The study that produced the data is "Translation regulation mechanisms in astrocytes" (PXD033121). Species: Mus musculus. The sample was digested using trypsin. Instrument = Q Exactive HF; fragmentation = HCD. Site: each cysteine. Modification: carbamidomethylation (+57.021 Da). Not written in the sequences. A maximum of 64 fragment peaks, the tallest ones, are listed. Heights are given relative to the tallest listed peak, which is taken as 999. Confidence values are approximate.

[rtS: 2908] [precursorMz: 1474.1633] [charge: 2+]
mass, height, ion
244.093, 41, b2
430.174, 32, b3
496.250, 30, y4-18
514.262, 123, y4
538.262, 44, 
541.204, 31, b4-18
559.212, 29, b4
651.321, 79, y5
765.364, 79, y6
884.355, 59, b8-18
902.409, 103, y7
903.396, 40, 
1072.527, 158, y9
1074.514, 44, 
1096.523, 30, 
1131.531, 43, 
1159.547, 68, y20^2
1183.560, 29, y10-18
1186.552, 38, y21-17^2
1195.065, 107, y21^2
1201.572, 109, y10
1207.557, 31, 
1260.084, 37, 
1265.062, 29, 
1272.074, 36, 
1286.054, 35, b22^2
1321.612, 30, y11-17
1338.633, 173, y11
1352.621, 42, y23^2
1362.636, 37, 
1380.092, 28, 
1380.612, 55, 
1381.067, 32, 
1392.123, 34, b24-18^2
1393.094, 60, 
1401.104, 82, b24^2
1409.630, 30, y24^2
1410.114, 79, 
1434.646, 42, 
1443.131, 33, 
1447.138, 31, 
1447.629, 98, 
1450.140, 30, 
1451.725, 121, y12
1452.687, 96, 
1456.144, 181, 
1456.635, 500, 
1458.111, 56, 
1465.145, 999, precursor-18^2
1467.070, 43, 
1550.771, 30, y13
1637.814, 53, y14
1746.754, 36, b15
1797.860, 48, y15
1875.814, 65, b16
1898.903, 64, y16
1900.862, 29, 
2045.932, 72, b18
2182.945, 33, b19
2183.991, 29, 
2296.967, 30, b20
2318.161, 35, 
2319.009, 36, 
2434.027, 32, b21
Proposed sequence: [+42.0106]-SNWEAGNTFTCSVLHEGLHNHHTEK
Match confidence: 0.60
Also possible: anything else (0.40)
Precursor neutral mass: 2946.312 Da